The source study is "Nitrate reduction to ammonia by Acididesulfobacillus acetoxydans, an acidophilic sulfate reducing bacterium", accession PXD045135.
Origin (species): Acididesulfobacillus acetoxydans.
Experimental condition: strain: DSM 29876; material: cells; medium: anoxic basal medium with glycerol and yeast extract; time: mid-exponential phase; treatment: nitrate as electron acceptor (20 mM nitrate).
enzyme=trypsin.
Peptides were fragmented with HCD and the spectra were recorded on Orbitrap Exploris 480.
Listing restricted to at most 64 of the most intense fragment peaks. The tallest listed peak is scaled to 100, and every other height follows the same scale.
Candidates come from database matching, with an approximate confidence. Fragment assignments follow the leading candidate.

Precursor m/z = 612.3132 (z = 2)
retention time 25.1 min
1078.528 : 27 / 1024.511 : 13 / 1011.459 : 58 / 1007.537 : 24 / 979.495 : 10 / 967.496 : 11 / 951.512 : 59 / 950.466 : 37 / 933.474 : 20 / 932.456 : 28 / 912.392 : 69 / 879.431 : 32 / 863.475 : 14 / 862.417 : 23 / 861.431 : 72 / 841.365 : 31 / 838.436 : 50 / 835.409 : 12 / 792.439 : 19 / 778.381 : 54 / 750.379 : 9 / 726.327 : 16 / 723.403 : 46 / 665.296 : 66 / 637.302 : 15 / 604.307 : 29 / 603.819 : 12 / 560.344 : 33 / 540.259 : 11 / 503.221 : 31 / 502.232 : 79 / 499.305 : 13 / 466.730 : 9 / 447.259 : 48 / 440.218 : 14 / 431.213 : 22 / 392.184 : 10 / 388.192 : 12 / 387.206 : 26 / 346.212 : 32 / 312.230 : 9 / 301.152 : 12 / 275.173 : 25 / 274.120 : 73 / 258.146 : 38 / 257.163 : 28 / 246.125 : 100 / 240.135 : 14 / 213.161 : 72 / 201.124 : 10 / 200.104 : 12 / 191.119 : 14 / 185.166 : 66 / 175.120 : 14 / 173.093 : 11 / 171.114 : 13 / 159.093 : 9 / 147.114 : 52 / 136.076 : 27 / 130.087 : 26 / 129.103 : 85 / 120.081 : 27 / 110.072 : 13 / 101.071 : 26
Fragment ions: 175.120 y_1 +R | 540.259 y_4 +SFM | 726.327 y_6 +DA | 841.365 y_7 +D | 912.392 y_8 +A | 1011.459 y_9 +V | 213.161 b_2 +VL | 312.230 b_3 +V | 185.166 a_2 | 120.081 immonium F
Best candidate: VLVADDASFMR
P(correct): 0.99
Molecular formula: C53H86N14O17S
Theoretical neutral mass: 1222.6016 Da
Precursor mass error: +8.4 ppm
Explained intensity: 19%
Bond coverage: 6 of 10
Residues the ladder does not order: V1-L2, D6-A7, S8-M10